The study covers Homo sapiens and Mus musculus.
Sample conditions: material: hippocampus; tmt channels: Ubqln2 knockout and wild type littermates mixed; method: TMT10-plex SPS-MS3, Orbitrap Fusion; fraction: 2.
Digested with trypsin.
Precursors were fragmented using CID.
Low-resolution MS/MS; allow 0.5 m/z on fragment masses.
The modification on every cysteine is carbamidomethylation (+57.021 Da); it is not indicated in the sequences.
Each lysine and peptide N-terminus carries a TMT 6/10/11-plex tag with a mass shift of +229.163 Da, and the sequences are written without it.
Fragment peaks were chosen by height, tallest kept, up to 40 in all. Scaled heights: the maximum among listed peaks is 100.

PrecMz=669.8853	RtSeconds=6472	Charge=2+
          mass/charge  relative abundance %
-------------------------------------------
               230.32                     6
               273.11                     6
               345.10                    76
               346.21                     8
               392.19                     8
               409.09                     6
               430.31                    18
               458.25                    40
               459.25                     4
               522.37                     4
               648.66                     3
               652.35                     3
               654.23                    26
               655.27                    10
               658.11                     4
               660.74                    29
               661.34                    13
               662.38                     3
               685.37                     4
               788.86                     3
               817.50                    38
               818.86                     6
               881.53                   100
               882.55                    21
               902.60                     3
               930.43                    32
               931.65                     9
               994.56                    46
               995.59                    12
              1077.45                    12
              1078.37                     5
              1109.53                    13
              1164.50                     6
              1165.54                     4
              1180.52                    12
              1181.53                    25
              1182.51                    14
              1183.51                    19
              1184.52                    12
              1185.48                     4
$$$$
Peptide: DIPVYLFSR 0.99
Formula: C61[13C]4H100N13[15N]O16 | Calculated mass: 1337.7546 Da | Share of listed intensity explained: 75% | Cleavages seen: 7 of 8 | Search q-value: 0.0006 | From protein: Glucose 1,6-bisphosphate synthase (Pgm2l1, Q8CAA7) | Residues: 142-150 | Protein's organism: Mus musculus | Measured neutral mass: 1337.756 Da
Explained peaks:
| m/z | ion |
|---|---|
| 881.53 | y7 |
| 345.10 | b1 |
| 994.56 | y8 |
| 458.25 | b2 |
| 817.50 | b5 |
| 930.43 | b6 |
| 660.74 | parent-H2O++ |
| 654.23 | b4 |
| 882.55 | y7 iso1 |
| 430.31 | a2 |
| 995.59 | y8 iso1 |
| 1077.45 | b7 |
| 655.27 | b4 iso1 |
| 392.19 | y3-NH3 |
| 409.09 | y3 |
| 1164.50 | b8 |
| 1078.37 | b7 iso1 |
| 685.37 | y5 |
| 1165.54 | b8 iso1 |
| 522.37 | y4 |
| 459.25 | b2 iso1 |
| 902.60 | a6 |